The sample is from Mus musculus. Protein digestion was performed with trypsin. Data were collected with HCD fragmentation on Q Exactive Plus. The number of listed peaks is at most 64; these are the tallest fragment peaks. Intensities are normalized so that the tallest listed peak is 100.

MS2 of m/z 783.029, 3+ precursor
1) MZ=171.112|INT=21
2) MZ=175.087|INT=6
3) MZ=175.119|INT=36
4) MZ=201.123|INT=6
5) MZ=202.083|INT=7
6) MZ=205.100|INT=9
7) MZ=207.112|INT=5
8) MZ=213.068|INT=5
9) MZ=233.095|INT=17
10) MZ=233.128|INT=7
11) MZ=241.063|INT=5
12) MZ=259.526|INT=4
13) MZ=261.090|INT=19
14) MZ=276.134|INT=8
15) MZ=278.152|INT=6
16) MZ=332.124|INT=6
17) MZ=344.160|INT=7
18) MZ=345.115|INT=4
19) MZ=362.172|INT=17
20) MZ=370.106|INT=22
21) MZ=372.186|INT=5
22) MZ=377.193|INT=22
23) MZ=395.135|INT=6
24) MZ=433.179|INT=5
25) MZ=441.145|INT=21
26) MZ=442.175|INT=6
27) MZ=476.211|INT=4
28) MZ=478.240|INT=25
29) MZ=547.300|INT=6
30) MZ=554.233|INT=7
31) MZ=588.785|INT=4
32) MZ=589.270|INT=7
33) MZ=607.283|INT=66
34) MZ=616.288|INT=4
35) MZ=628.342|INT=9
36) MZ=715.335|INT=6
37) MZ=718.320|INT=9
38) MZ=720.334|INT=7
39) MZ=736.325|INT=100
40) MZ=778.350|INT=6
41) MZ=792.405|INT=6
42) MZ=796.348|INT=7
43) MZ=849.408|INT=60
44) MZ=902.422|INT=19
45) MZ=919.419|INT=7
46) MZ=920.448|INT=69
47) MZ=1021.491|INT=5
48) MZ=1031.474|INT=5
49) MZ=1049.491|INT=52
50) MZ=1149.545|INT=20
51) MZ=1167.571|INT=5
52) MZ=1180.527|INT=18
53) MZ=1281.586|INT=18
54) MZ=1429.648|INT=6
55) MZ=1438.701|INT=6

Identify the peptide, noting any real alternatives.
#1 VASNPYTWFTMEALEETW(+15.99)R (90%)

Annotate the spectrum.
175.12 = y1, 377.19 = y2, 478.24 = y3, 607.28 = y4, 736.33 = y5, 849.41 = y6, 920.45 = y7, 1049.49 = y8, 1180.53 = y9, 1281.59 = y10, 171.11 = b2, 372.19 = b4, 589.27 = y4-18, 718.32 = y5-18, 1031.47 = y8-18, 715.34 = b7-18, 1149.55 = b10-18, 202.08 = SN internal, 205.10 = TM-28 internal, 233.10 = TM internal, 261.09 = ME internal, 332.12 = MEA internal, 344.16 = PYT-18 internal, 362.17 = PYT internal, 476.21 = NPYT internal

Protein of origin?
Spectrin alpha chain, non-erythrocytic 1 (Sptan1, P16546), residues 2162 to 2180.